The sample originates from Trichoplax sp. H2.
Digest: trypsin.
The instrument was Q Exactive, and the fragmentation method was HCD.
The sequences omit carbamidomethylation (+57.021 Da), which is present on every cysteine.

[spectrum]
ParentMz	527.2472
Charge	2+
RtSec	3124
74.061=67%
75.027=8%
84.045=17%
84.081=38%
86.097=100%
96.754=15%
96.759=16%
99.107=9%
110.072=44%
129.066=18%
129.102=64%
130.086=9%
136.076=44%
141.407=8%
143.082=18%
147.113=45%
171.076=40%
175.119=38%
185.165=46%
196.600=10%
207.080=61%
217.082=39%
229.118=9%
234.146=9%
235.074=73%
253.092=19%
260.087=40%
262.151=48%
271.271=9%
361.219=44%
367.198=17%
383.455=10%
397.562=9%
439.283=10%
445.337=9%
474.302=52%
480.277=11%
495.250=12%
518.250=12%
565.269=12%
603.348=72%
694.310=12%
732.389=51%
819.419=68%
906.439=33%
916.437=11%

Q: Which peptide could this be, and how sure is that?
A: M[+15.9949]SSEEIVSR
How sure: almost certain, 99%
Runners-up: none found

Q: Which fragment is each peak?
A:
* 84.045 = E-H2O immonium
* 86.097 = L/I immonium
* 171.076 = b2-CH4SO
* 175.119 = y1
* 207.080 = a2
* 217.082 = internal SE
* 235.074 = b2
* 262.151 = y2
* 361.219 = y3
* 474.302 = y4
* 495.250 = p-CH4SO^2+
* 518.250 = p-H2O^2+
* 603.348 = y5
* 732.389 = y6
* 819.419 = y7
* 906.439 = y8